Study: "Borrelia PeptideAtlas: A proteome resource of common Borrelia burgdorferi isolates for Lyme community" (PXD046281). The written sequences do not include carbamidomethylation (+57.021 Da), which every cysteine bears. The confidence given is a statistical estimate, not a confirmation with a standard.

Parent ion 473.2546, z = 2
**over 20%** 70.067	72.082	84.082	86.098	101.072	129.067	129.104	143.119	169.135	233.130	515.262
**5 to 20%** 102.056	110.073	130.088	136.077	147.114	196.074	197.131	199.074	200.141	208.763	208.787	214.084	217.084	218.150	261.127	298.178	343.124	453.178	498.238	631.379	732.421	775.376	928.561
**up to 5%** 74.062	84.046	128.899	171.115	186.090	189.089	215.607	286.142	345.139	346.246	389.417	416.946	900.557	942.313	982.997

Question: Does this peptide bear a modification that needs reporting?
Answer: Yes, report acetylation on the N-terminus and deamidation on N6.

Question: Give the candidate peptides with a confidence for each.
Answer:
1. (+42.01)-NGTKAN(+0.98)VAK - very high

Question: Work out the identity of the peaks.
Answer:
72.082 imm(V)
74.062 imm(T)
84.082 imm(K-NH3)
129.067 a1
129.104 y1-H2O
130.088 y1-NH3
147.114 y1
186.090 a2
196.074 b2-H2O
200.141 y2-H2O
214.084 b2
218.150 y2
631.379 y6
732.421 y7

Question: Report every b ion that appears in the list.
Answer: b2.

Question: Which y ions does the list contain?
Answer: y1, y2, y6 and y7.